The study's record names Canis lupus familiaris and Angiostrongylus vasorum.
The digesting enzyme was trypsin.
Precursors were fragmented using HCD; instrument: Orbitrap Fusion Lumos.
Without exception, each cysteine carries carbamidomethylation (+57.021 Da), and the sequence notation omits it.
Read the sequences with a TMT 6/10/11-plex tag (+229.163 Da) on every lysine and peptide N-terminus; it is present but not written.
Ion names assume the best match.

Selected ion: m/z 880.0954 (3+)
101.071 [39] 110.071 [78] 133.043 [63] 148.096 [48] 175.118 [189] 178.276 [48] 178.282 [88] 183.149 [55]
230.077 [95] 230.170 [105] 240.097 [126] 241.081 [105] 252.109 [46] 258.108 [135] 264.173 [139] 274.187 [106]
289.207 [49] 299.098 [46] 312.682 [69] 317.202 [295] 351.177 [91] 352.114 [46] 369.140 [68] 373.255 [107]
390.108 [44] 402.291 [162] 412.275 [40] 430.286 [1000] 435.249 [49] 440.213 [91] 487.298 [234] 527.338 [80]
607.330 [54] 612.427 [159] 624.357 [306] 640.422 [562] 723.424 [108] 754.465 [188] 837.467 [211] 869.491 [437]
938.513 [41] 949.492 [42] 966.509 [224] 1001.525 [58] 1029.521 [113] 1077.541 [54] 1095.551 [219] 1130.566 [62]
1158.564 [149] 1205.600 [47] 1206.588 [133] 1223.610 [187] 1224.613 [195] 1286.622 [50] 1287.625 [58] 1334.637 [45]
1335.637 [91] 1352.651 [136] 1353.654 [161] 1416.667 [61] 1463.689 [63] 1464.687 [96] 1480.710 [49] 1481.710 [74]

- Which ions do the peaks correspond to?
  175.118 y1 +R
274.187 y2 +V
373.255 y3 +V
487.298 y4 +N
624.357 y5 +H
312.682 y5++
723.424 y6 +V
837.467 y7 +N
966.509 y8 +E
1095.551 y9 +E
1223.610 y10 +Q
1352.651 y11 +E
1480.710 y12 +Q
317.202 b1 +S
430.286 b2 +L
527.338 b3 +P
640.422 b4 +I
754.465 b5 +N
869.491 b6 +D
1029.521 b7 +C
1158.564 b8 +E
1286.622 b9 +Q
607.330 y5-NH3
949.492 y8-NH3
1077.541 y9-H2O
1205.600 y10-H2O
1206.588 y10-NH3
1334.637 y11-H2O
1335.637 y11-NH3
1463.689 y12-NH3
412.275 b2-H2O
289.207 a1
402.291 a2
612.427 a4
1001.525 a7
1130.566 a8
230.077 internal ND
240.097 internal EQ-H2O
252.109 internal HN
258.108 internal EQ
351.177 internal NVH
390.108 internal NDC
440.213 internal PIND
101.071 immonium Q
110.071 immonium H
133.043 immonium C(cam)
230.170 cleaved tag
1224.613 y10 isotope
1287.625 b9 isotope
1353.654 y11 isotope
1464.687 y12-NH3 isotope
1481.710 y12 isotope

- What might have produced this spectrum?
  SLPINDCEQEQEENVHNVVR
Reliability: 99%
Next best: -

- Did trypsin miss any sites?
  Zero.

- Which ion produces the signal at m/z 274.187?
  The peak at m/z 274.187 belongs to y2, i.e. the last 2 residues (VR), charge 1+.

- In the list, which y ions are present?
  y1, y2, y3, y4, y5, y6, y7, y8, y9, y10, y11 and y12.